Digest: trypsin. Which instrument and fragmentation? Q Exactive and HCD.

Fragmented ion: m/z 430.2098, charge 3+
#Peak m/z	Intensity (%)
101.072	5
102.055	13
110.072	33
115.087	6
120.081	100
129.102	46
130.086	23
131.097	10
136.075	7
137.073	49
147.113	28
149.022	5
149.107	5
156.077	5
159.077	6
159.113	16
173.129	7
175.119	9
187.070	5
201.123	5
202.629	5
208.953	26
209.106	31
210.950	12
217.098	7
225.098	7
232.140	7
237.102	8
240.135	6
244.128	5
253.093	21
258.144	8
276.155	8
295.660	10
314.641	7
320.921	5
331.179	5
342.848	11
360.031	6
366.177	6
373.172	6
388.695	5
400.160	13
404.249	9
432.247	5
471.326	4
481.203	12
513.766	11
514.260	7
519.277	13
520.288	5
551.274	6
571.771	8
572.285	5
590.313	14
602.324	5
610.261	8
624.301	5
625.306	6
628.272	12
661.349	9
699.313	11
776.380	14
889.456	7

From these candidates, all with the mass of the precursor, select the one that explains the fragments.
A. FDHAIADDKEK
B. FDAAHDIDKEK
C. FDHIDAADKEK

Option C. The number of matched b and y ions is 9 for A, 7 for B and 18 for C.

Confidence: 99%
Labelled peaks: 102.055 [imm(E)], 110.072 [imm(H)], 120.081 [imm(F)], 129.102 [y1-H2O], 130.086 [y1-NH3], 147.113 [y1], 159.077 [internal DA-CO], 187.070 [internal DA], 202.629 [y3 2+], 225.098 [internal DH-CO], 244.128 [internal DK], 253.093 [internal DH], 258.144 [y2-H2O], 276.155 [y2], 295.660 [y5 2+], 314.641 [b5 2+], 331.179 [y6 2+], 342.848 [y9 3+], 366.177 [internal DHI], 373.172 [internal DKE], 388.695 [y7 2+], 400.160 [b3], 404.249 [y3], 481.203 [internal DHID], 513.766 [y9 2+], 519.277 [y4], 571.771 [b10 2+], 590.313 [y5], 610.261 [b5-H2O], 628.272 [b5], 661.349 [y6], 699.313 [b6], 776.380 [y7], 889.456 [y8]